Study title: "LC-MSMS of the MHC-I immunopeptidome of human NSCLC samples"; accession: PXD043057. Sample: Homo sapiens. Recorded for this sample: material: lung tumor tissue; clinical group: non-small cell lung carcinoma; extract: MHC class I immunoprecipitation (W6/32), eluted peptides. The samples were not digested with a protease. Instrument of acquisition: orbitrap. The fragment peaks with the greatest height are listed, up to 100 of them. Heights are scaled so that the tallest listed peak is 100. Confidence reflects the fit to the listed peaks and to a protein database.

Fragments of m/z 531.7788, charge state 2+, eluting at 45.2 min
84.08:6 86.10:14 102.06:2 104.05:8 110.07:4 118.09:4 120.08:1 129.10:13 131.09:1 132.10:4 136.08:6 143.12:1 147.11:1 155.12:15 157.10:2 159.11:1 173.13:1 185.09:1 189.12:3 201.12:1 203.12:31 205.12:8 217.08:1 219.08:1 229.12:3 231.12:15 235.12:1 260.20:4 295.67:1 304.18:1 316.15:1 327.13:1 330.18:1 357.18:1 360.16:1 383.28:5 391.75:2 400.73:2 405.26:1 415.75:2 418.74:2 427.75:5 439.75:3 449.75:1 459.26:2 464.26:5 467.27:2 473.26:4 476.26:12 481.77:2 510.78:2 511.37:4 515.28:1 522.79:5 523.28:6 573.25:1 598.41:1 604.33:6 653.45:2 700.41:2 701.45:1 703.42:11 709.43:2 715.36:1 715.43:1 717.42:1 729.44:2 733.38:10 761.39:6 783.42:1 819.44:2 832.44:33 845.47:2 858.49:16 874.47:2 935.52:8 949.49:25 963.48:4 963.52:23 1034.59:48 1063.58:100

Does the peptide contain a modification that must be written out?
No.

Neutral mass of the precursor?
With 1.00728 as the proton mass, (m/z − 1.00728) × 2 = 1061.543 Da.

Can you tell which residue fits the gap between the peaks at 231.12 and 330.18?
The gap amounts to 99.06; the matching residue is valine (V) at residue mass 99.07.

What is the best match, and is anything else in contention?
VMVEQSEKL (0.99)

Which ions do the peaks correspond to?
84.08: imm(K-NH3)
86.10: imm(L/I)
102.06: imm(E)
104.05: imm(M)
132.10: y1
203.12: a2
231.12: b2
260.20: y2
330.18: b3
357.18: VEQ internal
360.16: MVE internal
604.33: y5
715.36: y6-H2O
733.38: y6
832.44: y7
963.48: y8

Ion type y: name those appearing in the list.
y1, y2, y5, y6, y7 and y8.